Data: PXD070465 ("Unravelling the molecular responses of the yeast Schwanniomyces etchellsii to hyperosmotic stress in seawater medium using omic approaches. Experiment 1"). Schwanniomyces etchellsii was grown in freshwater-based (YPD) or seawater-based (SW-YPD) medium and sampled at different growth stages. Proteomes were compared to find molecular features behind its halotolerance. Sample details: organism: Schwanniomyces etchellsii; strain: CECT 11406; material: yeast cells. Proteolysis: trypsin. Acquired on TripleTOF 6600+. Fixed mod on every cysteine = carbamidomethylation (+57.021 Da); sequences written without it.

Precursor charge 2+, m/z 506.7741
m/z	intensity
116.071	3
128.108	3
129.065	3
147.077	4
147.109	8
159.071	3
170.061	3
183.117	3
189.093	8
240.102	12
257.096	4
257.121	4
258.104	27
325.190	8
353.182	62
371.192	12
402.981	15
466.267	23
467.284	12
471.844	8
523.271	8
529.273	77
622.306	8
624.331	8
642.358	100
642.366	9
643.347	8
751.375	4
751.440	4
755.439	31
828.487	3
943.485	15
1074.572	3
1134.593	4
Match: EQILGPEAR (strong)
Modifications: none; Calculated mass: 1011.5349 Da; Bond coverage: 3 of 8; Observed mass: 1011.534 Da
Fragment annotation:
529.273 y5
642.358 y6
755.439 y7
258.104 b2
371.192 b3
353.182 b3-H2O
466.267 b4-H2O